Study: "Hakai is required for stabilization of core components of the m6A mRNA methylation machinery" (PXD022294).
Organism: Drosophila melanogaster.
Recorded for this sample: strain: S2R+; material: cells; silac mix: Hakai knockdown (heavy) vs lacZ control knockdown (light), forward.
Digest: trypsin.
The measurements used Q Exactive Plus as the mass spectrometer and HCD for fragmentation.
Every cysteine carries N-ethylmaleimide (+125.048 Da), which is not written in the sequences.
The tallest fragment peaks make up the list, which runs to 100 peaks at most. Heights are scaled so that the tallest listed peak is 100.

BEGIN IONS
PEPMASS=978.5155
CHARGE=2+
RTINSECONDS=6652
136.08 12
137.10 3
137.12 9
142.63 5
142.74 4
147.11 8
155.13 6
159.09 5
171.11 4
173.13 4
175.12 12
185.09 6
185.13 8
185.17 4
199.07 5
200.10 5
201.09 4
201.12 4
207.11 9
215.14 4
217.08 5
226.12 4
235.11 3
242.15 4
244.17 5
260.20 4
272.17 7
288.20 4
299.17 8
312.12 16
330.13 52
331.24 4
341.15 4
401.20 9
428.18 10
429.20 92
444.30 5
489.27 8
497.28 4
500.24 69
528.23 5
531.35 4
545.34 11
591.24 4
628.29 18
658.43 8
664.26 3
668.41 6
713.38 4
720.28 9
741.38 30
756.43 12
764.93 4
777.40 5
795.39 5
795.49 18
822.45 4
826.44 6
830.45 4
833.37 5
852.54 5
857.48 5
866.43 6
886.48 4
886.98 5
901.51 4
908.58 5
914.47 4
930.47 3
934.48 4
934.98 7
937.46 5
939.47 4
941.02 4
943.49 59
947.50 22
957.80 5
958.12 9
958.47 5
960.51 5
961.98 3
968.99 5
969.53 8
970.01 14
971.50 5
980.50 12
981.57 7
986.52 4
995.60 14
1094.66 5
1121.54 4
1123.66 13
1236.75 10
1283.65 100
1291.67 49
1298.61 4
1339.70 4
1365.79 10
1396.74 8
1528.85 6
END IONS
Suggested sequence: SPNEYEIQSLHLTGVLR (high, 99%)
Organism: Drosophila melanogaster
Observed mass: 1955.016 Da
Order not shown by the fragments: N3-E4, G14-V15
Matched peaks: 175.12 (y1 +R) | 288.20 (y2 +L) | 444.30 (y4 +GV) | 545.34 (y5 +T) | 658.43 (y6 +L) | 795.49 (y7 +H) | 908.58 (y8 +L) | 995.60 (y9 +S) | 1123.66 (y10 +Q) | 1236.75 (y11 +I) | 1365.79 (y12 +E) | 1528.85 (y13 +Y) | 764.93 (y13(2+)) | 886.48 (y15(2+) +NE) | 934.98 (y16(2+) +P) | 185.09 (b2 +SP) | 428.18 (b4 +NE) | 591.24 (b5 +Y) | 720.28 (b6 +E) | 833.37 (b7 +I) | 1298.61 (b11) | 756.43 (y13-NH3(2+)) | 969.53 (precursor-H2O(2+)) | 970.01 (precursor-NH3(2+)) | 341.15 (int PNE) | 136.08 (Imm-Y) | 886.98 (y15(2+) 13C)